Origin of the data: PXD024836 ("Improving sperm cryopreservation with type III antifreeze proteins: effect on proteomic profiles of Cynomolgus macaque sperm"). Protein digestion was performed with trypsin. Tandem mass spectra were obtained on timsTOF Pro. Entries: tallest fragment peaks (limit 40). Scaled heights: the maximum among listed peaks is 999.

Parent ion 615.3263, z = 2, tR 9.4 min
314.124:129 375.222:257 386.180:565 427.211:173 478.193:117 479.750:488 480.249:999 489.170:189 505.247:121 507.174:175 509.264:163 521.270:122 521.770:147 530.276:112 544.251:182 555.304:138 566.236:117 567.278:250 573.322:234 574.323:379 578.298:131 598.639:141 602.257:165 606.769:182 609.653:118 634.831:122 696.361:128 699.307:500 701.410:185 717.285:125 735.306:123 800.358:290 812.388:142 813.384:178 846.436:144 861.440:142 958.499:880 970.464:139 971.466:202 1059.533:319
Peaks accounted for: 375.222 [y3], 386.180 [PC(cam)K internal], 479.750 [y8++], 521.270 [y9-H2O++], 521.770 [y9-NH3++], 530.276 [y9++], 555.304 [y5-H2O], 573.322 [y5], 578.298 [y10-NH3++], 699.307 [PC(cam)KPTD internal], 701.410 [y6], 861.440 [y7], 958.499 [y8], 970.464 [b9], 1059.533 [y9]
Candidate sequences:
* GITPC(cam)KPTDIK [almost certain, 99%]
PTMs: carbamidomethylation on C5
Precursor error: -8.5 ppm
Share of listed intensity explained: 46%
Precursor neutral mass: 1228.638 Da